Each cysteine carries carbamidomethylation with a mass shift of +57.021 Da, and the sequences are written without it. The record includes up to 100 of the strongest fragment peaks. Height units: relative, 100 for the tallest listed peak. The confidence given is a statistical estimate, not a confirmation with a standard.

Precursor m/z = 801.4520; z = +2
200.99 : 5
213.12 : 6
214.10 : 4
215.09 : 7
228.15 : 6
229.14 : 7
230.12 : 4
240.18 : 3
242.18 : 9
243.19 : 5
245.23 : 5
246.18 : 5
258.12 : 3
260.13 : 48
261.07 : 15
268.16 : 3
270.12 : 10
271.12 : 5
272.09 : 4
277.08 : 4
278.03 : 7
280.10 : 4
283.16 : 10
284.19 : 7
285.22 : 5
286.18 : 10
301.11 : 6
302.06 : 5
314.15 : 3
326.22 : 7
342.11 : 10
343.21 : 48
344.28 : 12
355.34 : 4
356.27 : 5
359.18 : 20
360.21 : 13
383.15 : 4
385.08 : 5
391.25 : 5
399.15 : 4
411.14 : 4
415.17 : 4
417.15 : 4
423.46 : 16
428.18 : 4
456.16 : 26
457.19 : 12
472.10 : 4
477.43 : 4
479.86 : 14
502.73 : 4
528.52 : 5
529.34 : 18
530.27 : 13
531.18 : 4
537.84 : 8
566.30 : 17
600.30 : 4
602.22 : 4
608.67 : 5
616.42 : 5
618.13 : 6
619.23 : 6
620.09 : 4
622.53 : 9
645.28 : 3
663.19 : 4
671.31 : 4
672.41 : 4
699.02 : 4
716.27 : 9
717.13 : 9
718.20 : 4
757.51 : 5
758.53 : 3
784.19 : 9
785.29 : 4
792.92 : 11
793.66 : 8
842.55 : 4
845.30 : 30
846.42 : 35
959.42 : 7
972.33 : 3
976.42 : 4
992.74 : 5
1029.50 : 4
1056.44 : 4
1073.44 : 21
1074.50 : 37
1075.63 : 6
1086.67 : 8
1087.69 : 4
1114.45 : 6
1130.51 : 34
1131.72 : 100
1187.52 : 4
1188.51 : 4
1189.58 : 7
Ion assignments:
y(2): 260.13
b(3): 343.21
b(10): 1130.51
b(7): 845.30
b(4): 456.16
b(9): 1073.44
y(3): 359.18
y(5): 529.34
b(8)++: 479.86
y(3)-NH3: 342.11
y(2)-H2O: 242.18
b(11)++: 622.53
b(6): 716.27
b(2): 228.15
y(7): 757.51
a(4): 428.18
b(9)-NH3: 1056.44
Matches: {"RADLPYEIDGIVIK": "99%"}
Mods: none; Calculated mass: 1600.8825 Da; Explained intensity: 33%; Bond coverage: 10 of 13; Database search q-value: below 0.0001; Species: Bacillus subtilis; Order taken from the database: R1-A2, P5-Y6, I13-K14

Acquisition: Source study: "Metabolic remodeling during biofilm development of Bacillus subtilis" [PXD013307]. The sample material stems from Bacillus subtilis subsp. subtilis NCIB 3610 = ATCC 6051 = DSM 10. Experimental condition: strain: NCIB 3610; material: pellicle biofilm cells; time: 28 h. Digestion of the proteins employed trypsin. The method of fragmentation was HCD. Fragment m/z values are accurate only to about 0.5.